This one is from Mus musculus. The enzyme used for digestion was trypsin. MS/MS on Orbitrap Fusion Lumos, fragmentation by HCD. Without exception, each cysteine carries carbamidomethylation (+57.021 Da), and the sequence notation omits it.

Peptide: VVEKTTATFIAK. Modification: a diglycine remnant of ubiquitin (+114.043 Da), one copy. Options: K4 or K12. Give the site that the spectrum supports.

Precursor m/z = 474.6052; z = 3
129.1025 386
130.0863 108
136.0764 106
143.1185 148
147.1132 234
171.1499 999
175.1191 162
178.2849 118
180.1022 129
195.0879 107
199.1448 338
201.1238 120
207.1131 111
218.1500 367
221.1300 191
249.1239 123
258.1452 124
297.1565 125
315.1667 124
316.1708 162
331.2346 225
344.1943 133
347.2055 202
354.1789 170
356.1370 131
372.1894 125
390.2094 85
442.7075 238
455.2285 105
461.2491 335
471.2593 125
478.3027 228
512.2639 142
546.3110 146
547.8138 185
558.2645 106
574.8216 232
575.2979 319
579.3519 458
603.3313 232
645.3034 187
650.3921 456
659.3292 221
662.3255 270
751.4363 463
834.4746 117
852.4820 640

Assigned site K4: VVEK(gg)TTATFIAK. Judged by y5 at 579.3519, y7 at 751.4363 and y8 at 852.4820, the fit is to K4 and not to K12.

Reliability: 99%
Peak annotations:
y1-H2O 129.1025
y1-NH3 130.0863
y1 147.1132
a2 171.1499
b2 199.1448
y2-NH3 201.1238
y2 218.1500
int(TF-CO) 221.1300
int(TF) 249.1239
y3 331.2346
int(K(gg)T) 344.1943
int(EK(gg)-H2O) 354.1789
int(EK(gg)) 372.1894
int(VEK(gg)) 471.2593
y4 478.3027
y9^2 547.8138
y5 579.3519
y10-H2O^2 603.3313
y6 650.3921
y7 751.4363
y8-H2O 834.4746
y8 852.4820